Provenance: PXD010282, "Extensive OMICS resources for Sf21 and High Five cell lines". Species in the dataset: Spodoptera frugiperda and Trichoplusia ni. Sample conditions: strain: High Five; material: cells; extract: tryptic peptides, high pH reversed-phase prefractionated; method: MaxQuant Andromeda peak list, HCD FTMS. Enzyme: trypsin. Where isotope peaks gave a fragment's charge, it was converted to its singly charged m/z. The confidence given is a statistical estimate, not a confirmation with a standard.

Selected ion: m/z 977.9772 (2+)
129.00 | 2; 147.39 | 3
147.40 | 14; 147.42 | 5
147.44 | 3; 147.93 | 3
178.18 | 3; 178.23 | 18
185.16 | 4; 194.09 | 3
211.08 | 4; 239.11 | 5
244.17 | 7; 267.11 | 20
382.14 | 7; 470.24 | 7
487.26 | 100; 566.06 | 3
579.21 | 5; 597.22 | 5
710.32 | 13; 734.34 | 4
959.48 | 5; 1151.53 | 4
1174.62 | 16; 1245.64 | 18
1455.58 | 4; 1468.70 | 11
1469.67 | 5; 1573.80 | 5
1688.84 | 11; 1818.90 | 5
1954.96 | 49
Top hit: HEDTNLASSTLIADPSQR
Reliability: 90%
Modifications: none
Elemental formula: C80H131N25O32
Precursor mass error: +0.3 ppm
Bond coverage: 6 of 17
Explained peaks: 239.11 (a2), 267.11 (b2), 382.14 (b3), 470.24 (y4-NH3), 487.26 (y4), 579.21 (b5-H2O), 597.22 (b5), 710.32 (b6), 1151.53 (b11-H2O), 1174.62 (y11), 1245.64 (y12), 1468.70 (b14), 1573.80 (y15), 1688.84 (y16), 1954.96 (precursor)